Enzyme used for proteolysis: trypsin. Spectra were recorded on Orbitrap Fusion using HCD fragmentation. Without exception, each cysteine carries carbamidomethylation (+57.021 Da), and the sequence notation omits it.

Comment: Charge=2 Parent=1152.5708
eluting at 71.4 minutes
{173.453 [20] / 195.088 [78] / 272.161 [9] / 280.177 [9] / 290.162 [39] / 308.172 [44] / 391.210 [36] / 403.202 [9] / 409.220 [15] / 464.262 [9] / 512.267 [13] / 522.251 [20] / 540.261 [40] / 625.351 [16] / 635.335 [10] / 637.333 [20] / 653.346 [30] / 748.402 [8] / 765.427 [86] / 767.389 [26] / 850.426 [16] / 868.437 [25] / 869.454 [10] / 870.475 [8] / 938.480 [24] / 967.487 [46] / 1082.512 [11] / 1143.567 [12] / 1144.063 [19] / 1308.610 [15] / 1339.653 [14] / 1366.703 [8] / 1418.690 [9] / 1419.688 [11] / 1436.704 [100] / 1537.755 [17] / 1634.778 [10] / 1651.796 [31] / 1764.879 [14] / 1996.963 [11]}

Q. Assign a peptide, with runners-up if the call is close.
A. HGITMLNTPGTVDSDYRGELK [0.99]

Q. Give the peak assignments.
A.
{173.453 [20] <?> / 195.088 [78] <b2> / 272.161 [9] <int. GIT> / 280.177 [9] <a3> / 290.162 [39] <b3-H2O> / 308.172 [44] <b3> / 391.210 [36] <b4-H2O> / 403.202 [9] <int. GITM> / 409.220 [15] <b4> / 464.262 [9] <?> / 512.267 [13] <a5> / 522.251 [20] <b5-H2O> / 540.261 [40] <b5> / 625.351 [16] <a6> / 635.335 [10] <b6-H2O> / 637.333 [20] <?> / 653.346 [30] <b6> / 748.402 [8] <y6-NH3> / 765.427 [86] <y6> / 767.389 [26] <b7> / 850.426 [16] <b8-H2O> / 868.437 [25] <b8> / 869.454 [10] <?> / 870.475 [8] <?> / 938.480 [24] <?> / 967.487 [46] <y8> / 1082.512 [11] <y9> / 1143.567 [12] <parent-H2O 2+> / 1144.063 [19] <parent-NH3 2+> / 1308.610 [15] <?> / 1339.653 [14] <y12> / 1366.703 [8] <?> / 1418.690 [9] <y13-H2O> / 1419.688 [11] <y13-NH3> / 1436.704 [100] <y13> / 1537.755 [17] <y14> / 1634.778 [10] <y15-NH3> / 1651.796 [31] <y15> / 1764.879 [14] <y16> / 1996.963 [11] <y18>}